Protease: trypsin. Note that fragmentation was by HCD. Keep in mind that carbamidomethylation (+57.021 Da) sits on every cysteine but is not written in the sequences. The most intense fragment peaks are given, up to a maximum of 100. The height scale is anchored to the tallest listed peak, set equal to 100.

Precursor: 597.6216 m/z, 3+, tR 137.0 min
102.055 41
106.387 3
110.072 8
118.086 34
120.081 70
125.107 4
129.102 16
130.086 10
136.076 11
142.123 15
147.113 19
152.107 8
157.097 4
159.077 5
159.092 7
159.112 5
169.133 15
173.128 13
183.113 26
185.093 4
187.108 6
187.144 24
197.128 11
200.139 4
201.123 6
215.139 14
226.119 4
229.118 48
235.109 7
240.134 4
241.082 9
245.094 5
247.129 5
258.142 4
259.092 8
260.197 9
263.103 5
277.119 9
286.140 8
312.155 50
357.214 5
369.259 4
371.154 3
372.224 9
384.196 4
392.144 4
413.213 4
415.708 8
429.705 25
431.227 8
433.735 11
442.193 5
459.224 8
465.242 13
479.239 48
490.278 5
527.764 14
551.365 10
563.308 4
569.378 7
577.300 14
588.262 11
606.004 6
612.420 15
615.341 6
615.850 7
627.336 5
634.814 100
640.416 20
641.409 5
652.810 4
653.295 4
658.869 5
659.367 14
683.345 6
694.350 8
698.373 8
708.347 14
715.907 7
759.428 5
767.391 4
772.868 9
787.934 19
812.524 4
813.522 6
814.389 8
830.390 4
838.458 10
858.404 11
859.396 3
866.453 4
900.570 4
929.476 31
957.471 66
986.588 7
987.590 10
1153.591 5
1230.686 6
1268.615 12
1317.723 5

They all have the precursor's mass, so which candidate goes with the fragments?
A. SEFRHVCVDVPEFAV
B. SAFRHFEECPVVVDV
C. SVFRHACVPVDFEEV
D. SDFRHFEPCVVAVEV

Option C, SVFRHACVPVDFEEV.

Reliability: 0.99
Peak assignments:
imm(E)	102.055
imm(H)	110.072
y1	118.086
imm(F)	120.081
a2	159.112
internal-VP-CO	169.133
b2	187.108
internal-VP	197.128
y2-H2O	229.118
internal-DF-CO	235.109
internal-EE-H2O	241.082
y2	247.129
internal-EE	259.092
internal-DF	263.103
internal-FE	277.119
internal-PVD	312.155
internal-DFE	392.144
b7 2+	429.705
internal-PVDF	459.224
b8 2+	479.239
b4	490.278
b9 2+	527.764
b10 2+	577.300
internal-PVDFE	588.262
b5	627.336
b11 2+	634.814
b6	698.373
b12 2+	708.347
b13 2+	772.868
b7	858.404
a8	929.476
b8	957.471
b10	1153.591
b11	1268.615